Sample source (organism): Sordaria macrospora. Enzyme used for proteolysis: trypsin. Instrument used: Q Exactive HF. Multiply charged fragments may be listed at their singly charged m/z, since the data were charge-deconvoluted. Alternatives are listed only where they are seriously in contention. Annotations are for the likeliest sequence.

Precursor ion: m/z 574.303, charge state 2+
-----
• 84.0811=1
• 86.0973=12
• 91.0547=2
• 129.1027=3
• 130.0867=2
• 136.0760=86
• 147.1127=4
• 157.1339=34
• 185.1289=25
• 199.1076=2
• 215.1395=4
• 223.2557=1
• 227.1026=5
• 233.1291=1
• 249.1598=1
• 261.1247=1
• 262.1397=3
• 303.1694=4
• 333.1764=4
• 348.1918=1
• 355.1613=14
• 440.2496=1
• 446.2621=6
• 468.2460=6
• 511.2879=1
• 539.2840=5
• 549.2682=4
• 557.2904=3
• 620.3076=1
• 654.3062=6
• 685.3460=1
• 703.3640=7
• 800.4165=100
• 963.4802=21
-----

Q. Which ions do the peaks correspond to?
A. 147.1127: y1 | 262.1397: y2 | 333.1764: y3 | 446.2621: y4 | 703.3640: y6 | 800.4165: y7 | 963.4802: y8 | 185.1289: b2 | 348.1918: b3 | 129.1027: y1-H2O | 130.0867: y1-NH3 | 557.2904: y5-NH3 | 685.3460: y6-H2O | 157.1339: a2 | 199.1076: internal-PE-CO | 227.1026: internal-PE | 233.1291: internal-YP-CO | 261.1247: internal-YP | 355.1613: internal-PEQ | 468.2460: internal-PEQL | 539.2840: internal-PEQLA | 654.3062: internal-PEQLAD | 84.0811: immonium K-NH3 | 86.0973: immonium L/I | 136.0760: immonium Y

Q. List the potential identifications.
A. {"ALYPEQLADK": 0.99}

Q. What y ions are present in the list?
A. y1, y2, y3, y4, y6, y7 and y8.

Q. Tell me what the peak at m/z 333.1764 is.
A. The identity of the m/z 333.1764 peak is y3: the last 3 residues (ADK), charge 1+.